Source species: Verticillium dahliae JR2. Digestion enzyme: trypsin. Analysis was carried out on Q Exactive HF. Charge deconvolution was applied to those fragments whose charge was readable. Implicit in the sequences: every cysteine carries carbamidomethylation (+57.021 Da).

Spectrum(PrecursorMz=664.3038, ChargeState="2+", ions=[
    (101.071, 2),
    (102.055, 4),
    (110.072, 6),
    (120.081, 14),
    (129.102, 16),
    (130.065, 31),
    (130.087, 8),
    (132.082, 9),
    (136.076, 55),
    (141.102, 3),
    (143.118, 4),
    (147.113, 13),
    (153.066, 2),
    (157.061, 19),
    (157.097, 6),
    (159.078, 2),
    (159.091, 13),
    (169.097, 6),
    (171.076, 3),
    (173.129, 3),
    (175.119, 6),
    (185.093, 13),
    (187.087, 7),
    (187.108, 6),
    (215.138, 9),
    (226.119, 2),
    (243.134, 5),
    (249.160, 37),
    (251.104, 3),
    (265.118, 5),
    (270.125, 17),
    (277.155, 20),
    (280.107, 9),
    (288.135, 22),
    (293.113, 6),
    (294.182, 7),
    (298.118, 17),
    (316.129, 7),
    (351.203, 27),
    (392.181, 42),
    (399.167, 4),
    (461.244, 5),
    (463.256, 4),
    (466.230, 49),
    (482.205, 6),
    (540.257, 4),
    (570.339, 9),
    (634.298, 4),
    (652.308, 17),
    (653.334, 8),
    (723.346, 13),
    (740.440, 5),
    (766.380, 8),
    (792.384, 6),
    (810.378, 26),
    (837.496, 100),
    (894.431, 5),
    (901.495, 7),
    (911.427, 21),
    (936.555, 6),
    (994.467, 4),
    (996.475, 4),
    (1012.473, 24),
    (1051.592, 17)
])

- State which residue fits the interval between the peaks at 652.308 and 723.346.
  The gap comes to 71.038. The residue that fits is alanine (A), residue mass 71.037.

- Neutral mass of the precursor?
  The calculation (m/z − 1.00728) × 2 returns 1326.593 Da.

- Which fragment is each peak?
  a1 = 102.06, F immonium = 120.08, y1-18 = 129.10, y1-17 = 130.09, y1 = 147.11, W immonium = 159.09, y2-17 = 277.16, a2 = 288.14, y2 = 294.18, b2-18 = 298.12, b2 = 316.13, y3 = 351.20, b3-18 = 399.17, y4 = 466.23, y5 = 652.31, y6 = 723.35, y7 = 810.38, y8 = 911.43, y9-18 = 994.47, y9 = 1012.47

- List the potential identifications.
  EWTTSAWN[+0.9840]GFK - firm, 99%

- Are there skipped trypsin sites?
  There are none.